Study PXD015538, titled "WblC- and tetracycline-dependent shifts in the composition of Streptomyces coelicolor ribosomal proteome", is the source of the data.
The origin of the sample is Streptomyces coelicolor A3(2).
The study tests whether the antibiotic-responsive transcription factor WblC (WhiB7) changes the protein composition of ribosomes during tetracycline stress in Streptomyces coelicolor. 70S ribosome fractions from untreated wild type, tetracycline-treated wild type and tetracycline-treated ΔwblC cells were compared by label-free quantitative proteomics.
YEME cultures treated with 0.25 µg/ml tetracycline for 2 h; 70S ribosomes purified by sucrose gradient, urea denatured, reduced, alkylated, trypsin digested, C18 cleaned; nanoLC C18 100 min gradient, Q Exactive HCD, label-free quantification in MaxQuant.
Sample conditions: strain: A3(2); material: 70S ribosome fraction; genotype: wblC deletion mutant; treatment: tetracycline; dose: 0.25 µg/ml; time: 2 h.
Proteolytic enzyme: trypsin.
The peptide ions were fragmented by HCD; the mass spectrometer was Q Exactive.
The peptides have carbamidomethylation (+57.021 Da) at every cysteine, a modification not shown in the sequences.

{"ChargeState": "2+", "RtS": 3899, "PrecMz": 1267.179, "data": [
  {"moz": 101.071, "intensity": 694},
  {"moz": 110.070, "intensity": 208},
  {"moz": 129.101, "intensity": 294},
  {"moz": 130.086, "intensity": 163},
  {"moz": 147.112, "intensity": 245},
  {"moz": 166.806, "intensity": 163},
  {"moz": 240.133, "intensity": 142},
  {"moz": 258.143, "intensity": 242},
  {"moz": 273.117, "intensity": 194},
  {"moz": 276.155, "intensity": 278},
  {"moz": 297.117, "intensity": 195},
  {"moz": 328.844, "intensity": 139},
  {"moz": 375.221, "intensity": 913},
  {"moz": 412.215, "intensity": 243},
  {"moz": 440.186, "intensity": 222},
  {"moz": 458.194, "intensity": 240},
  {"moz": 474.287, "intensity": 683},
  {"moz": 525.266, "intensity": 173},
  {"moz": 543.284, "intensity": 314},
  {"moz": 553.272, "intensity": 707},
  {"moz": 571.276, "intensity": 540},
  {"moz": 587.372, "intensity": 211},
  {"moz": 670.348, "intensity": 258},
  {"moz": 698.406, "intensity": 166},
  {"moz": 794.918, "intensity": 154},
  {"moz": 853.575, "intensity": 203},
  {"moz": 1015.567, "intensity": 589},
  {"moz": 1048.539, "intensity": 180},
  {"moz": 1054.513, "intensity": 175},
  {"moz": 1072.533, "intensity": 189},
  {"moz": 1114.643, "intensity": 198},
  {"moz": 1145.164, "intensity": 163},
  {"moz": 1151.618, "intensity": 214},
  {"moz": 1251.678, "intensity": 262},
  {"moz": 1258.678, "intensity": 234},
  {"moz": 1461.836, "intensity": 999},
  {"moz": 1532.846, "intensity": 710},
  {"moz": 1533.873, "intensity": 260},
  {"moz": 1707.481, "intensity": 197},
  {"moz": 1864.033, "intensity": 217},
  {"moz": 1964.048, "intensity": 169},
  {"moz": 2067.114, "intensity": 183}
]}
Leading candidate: GSQAGGIVTTEAPIHVSNVQLVVEK
Certainty: near certain, 99%
Modified residues: none; Chemical formula: C110H185N31O37; Calculated mass: 2532.3548 Da; Intensity explained: 79%; Source protein: Large ribosomal subunit protein uL24 (rplX, Q9L0C9); Position in protein: 53-77; Observed mass: 2532.343 Da
Peak assignments: 1461.84 -> y(13); 375.22 -> y(3); 1532.85 -> y(14); 553.27 -> b(7)-H2O; 101.07 -> Q immonium; 474.29 -> y(4); 1015.57 -> y(9); 571.28 -> b(7); 543.28 -> a(7); 129.10 -> y(1)-H2O; 276.16 -> y(2); 1251.68 -> y(11); 670.35 -> b(8); 147.11 -> y(1); 258.14 -> y(2)-H2O; 458.19 -> b(6); 1258.68 -> precursor-NH3^2; 440.19 -> b(6)-H2O; 1864.03 -> y(17); 587.37 -> y(5); 110.07 -> H immonium; 1114.64 -> y(10); 273.12 -> b(3); 1072.53 -> b(12); 1054.51 -> b(12)-H2O; 698.41 -> y(6)-NH3; 130.09 -> y(1)-NH3